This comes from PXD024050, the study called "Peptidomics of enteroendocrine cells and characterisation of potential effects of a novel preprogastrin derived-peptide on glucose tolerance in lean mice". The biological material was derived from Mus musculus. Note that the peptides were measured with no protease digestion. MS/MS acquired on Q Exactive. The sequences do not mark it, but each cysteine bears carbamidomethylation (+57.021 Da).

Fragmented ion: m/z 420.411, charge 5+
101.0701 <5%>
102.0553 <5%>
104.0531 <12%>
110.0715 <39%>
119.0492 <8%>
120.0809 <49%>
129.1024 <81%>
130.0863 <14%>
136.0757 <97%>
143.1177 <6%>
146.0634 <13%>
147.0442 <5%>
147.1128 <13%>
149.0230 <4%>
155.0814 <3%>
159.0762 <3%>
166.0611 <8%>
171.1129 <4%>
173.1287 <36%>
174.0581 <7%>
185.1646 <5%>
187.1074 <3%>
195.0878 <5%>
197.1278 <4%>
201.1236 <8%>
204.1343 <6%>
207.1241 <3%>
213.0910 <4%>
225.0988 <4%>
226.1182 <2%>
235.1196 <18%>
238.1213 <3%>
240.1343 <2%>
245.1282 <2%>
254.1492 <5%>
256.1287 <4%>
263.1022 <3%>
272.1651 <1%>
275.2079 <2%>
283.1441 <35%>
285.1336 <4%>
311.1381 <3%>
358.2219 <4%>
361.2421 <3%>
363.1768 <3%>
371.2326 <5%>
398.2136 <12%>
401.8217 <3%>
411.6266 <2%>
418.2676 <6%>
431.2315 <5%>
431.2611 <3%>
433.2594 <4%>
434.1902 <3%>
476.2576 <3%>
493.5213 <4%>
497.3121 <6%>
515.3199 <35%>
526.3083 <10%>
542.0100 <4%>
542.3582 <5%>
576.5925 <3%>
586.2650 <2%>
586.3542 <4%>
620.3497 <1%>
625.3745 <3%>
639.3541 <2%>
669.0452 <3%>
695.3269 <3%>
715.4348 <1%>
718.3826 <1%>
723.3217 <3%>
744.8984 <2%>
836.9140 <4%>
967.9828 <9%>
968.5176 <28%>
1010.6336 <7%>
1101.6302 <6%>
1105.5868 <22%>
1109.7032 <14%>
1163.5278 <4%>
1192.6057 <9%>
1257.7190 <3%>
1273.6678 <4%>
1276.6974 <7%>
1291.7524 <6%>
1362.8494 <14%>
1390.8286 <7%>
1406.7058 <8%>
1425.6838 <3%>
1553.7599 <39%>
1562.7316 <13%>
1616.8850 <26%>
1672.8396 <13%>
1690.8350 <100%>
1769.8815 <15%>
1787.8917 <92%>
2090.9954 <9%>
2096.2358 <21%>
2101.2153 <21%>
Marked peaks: 101.07 = Q immonium; 110.07 = H immonium; 120.08 = F immonium; 129.10 = y1-H2O; 130.09 = y1-NH3; 136.08 = Y immonium; 147.11 = y1; 159.08 = int(SA); 187.11 = y2-NH3; 195.09 = int(HG); 204.13 = y2; 207.12 = int(PH-CO); 225.10 = int(SH); 235.12 = int(PH); 245.13 = int(FP); 263.10 = int(FD); 283.14 = a2; 285.13 = int(HF); 311.14 = b2; 398.21 = y4; 431.23 = y13+++; 476.26 = y10-NH3++; 526.31 = y5; 625.37 = y6; 836.91 = y16-H2O++; 967.98 = y18++; 968.52 = y10; 1105.59 = y11; 1192.61 = y12; 1273.67 = y13-H2O; 1406.71 = y14; 1553.76 = y15; 1672.84 = y16-H2O; 1690.84 = y16; 1769.88 = y17-H2O; 1787.89 = y17
Candidates:
* YFPHFDVSHGSAQVKGHGK | 99%
Modified residues: none; Formula: C96H136N28O26; Calculated mass: 2097.0181 Da; Bond coverage: 14 of 18; Observed mass: 2097.019 Da